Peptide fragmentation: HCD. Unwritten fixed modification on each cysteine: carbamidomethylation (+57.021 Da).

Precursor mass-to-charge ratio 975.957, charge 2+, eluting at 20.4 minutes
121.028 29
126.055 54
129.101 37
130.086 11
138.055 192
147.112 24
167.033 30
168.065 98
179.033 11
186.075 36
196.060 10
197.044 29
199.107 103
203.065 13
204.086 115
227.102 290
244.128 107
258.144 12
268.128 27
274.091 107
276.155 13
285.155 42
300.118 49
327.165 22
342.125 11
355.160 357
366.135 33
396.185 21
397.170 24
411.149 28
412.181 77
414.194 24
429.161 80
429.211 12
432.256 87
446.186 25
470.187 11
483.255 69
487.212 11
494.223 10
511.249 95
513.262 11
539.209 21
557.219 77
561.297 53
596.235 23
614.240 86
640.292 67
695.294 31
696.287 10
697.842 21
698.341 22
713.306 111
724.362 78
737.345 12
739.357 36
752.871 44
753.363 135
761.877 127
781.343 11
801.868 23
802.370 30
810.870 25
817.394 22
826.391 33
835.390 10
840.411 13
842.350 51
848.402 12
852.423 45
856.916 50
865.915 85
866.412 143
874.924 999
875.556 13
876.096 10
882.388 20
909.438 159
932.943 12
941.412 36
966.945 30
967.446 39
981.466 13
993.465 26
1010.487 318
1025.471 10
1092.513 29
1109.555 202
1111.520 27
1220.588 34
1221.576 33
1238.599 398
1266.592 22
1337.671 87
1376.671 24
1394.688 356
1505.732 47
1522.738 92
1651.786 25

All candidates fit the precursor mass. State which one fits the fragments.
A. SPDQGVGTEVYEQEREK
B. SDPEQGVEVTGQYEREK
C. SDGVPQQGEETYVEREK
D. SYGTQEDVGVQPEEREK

Answer: B

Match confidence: firm
What each peak is:
mz,ion
874.924,y15 2+
1238.599,y10
355.160,int PEQ
1394.688,y12
1010.487,y8
227.102,int PE
1109.555,y9
909.438,y7
866.412,y15-NH3 2+
753.363,y13-NH3 2+
761.877,y13 2+
713.306,b7
199.107,int PE-CO
511.249,int PEQGV
1522.738,y13
432.256,y3
1337.671,y11
614.240,b6
865.915,y15-H2O 2+
429.161,b4
724.362,y5
557.219,b5
412.181,int PEQG
640.292,int PEQGVE
561.297,y4
842.350,b8
300.118,b3
1505.732,y13-NH3
852.423,y6
752.871,y13-H2O 2+
285.155,int QGV
967.446,prec-NH3 2+
129.101,y1-H2O
941.412,b9
1220.588,y10-H2O
826.391,y14 2+
1221.576,y10-NH3
695.294,b7-H2O
966.945,prec-H2O 2+
411.149,b4-H2O
993.465,y8-NH3
1651.786,y14
147.112,y1
414.194,int EQGV
1376.671,y12-H2O
596.235,b6-H2O
817.394,y14-H2O 2+
698.341,y12 2+ isotope
539.209,b5-H2O
697.842,y12 2+
203.065,b2
276.155,y2
258.144,y2-H2O
130.086,y1-NH3
470.187,int DPEQ
696.287,b7-NH3
835.390,y6-NH3